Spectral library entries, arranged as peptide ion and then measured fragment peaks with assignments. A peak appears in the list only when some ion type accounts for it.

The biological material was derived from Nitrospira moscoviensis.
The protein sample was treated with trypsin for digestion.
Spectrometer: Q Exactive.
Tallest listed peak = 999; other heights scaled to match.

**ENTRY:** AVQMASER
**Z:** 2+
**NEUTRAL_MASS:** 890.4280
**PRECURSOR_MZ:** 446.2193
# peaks
• (72.081 | 999) V immonium
• (84.044 | 104) E-H2O immonium
• (101.071 | 327) Q immonium
• (143.117 | 554) a2
• (158.091 | 96) y1-NH3
• (171.112 | 160) b2
• (175.118 | 365) y1
• (352.161 | 196) y6-H2O++
• (391.192 | 79) y3
• (462.228 | 200) y4
• (593.268 | 174) y5
• (721.323 | 170) y6
Reliability: confident, 99%

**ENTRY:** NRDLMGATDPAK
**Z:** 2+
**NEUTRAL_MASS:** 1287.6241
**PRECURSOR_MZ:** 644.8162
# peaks
• (129.102 | 290) y1-H2O
• (130.086 | 227) y1-NH3
• (141.102 | 80) int PA-CO
• (147.112 | 511) y1
• (169.096 | 150) int PA
• (200.139 | 43) y2-H2O
• (218.149 | 248) y2
• (254.124 | 43) b2-NH3
• (271.151 | 46) b2
• (297.191 | 41) y3-H2O
• (315.201 | 999) y3
• (369.150 | 34) b3-NH3
• (386.173 | 59) b3
• (430.225 | 30) y4
• (478.714 | 28) b9-H2O++
• (499.257 | 33) b4
• (630.300 | 72) b5
• (636.300 | 39) prec-NH3++
• (659.326 | 30) y7
• (687.315 | 36) b6
• (758.361 | 59) b7
• (859.398 | 35) b8
• (956.411 | 42) b9-H2O
• (957.406 | 81) b9-NH3
• (974.430 | 878) b9
• (1018.480 | 28) y10
• (1114.530 | 62) a11
• (1142.497 | 47) b11
Reliability: confident, 99%